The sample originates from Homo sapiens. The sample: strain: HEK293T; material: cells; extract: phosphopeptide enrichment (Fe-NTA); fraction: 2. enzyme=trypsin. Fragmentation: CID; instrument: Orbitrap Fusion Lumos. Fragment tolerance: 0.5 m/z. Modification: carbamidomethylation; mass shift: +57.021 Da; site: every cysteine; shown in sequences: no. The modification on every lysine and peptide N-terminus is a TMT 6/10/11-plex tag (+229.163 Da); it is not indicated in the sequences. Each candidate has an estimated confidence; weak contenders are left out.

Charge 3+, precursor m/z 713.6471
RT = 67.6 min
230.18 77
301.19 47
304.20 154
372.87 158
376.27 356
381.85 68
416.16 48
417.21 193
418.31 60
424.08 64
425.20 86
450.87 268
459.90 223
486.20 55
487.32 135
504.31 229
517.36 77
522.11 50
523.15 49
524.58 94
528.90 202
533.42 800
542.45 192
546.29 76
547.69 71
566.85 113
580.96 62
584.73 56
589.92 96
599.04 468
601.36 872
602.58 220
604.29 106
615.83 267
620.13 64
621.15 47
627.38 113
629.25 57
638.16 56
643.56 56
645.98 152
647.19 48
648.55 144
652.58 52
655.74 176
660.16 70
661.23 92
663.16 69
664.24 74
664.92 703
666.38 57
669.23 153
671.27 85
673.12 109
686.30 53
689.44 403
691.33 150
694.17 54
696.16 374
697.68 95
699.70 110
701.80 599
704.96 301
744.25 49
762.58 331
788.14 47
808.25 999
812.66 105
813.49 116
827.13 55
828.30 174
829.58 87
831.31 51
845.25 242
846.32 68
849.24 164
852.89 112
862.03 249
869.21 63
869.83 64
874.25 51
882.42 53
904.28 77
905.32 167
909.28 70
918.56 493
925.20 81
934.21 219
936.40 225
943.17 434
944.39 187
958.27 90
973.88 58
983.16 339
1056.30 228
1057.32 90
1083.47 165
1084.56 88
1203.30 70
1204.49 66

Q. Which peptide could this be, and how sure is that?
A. TDASSASSFLDS[+79.9663]DELER, probability 99%

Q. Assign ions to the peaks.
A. {"304.20": "y(2)", "417.21": "y(3)", "459.90": "b(8)-H2O++", "517.36": "b(3)", "528.90": "y(8)++", "533.42": "b(9)-H2O++", "542.45": "b(9)++", "546.29": "y(4)", "589.92": "b(10)-H2O++", "599.04": "b(10)++", "604.29": "b(4)", "645.98": "y(10)++", "661.23": "y(5)", "689.44": "y(11)++", "691.33": "b(5)", "744.25": "b(6)-H2O", "828.30": "y(6)", "831.31": "b(7)-H2O", "845.25": "y(7)-H3PO4", "846.32": "y(7)-H3PO4 M+1", "849.24": "b(7)", "852.89": "b(14)-H2O++", "862.03": "b(14)++", "905.32": "y(16)++", "918.56": "b(15)++", "925.20": "y(7)-H2O", "934.21": "b(16)-H3PO4++", "936.40": "b(8)", "943.17": "y(7)", "983.16": "b(16)++", "1056.30": "y(8)", "1057.32": "y(8) M+1", "1083.47": "b(9)", "1084.56": "b(9) M+1", "1203.30": "y(9)", "1204.49": "y(9) M+1"}